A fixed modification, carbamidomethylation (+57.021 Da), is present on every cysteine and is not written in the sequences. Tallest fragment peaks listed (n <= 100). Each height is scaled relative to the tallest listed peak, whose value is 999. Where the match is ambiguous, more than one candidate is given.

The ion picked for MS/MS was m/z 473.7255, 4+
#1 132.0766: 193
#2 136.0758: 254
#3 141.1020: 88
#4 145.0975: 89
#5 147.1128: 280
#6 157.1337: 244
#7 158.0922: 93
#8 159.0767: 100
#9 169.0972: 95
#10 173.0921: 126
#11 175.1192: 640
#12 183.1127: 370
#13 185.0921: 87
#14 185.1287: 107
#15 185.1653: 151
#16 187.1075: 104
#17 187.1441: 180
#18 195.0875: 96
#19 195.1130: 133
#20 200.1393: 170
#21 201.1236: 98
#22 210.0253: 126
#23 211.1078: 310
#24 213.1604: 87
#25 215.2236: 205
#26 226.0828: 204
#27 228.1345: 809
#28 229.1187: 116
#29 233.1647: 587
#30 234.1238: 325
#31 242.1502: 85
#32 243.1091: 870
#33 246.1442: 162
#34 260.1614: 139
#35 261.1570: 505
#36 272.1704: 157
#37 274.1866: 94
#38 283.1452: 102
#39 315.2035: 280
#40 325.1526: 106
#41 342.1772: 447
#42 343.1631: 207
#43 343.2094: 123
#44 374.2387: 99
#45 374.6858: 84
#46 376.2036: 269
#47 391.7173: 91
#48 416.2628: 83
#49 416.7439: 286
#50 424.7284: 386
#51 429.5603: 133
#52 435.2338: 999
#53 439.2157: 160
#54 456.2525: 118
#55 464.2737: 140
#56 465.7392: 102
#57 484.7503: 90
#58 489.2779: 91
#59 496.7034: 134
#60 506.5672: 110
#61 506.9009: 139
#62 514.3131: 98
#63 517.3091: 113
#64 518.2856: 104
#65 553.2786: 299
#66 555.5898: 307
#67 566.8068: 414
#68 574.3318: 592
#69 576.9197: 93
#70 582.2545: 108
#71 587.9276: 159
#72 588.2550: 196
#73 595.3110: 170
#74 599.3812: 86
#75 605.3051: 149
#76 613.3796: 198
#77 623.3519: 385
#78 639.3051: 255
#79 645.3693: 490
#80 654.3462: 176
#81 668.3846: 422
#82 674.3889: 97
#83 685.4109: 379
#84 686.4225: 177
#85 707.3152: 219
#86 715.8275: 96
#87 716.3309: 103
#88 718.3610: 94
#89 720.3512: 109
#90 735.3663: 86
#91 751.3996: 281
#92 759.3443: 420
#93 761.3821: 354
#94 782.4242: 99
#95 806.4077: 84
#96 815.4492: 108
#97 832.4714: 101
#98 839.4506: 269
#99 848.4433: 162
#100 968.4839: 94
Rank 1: LNFSH[Oxidation]GDHEGHAGTLQR
Reliability: fairly confident, 85%
Next best: -
Mods: oxidation on H5
Formula: C79H118N28O27
Theoretical neutral mass: 1890.8721 Da
Error: +0.4 ppm
Matched intensity: 28%
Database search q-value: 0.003
Protein: Pyruvate kinase (Esi_0349_0012, D7FYR2)
Precursor neutral mass: 1890.873 Da
Peaks accounted for: {"y1-NH3": 158.0922, "y1": 175.1192, "a2": 200.1393, "b2-NH3": 211.1078, "b2": 228.1345, "y7++": 391.7173, "y3": 416.2628, "y9++": 484.7503, "y14+++": 506.5672, "y14+++ 13C": 506.9009, "y4": 517.3091, "y10++": 553.2786, "y15+++": 555.5898, "y5": 574.3318, "y12++": 639.3051, "y6": 645.3693, "y13-NH3++": 707.3152, "y13++": 715.8275, "y13++ 13C": 716.3309, "y14++": 759.3443, "y7": 782.4242, "y8": 839.4506, "y9": 968.4839}

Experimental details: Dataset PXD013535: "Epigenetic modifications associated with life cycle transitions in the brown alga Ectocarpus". The sample was obtained from Ectocarpus siliculosus. Sample details: strain: Ec32; material: histones from isolated nuclei; extract: acid-extracted histones, SDS-PAGE gel band, protease digest. Digest: trypsin. Instrument and fragmentation method: Q Exactive HF-X, HCD.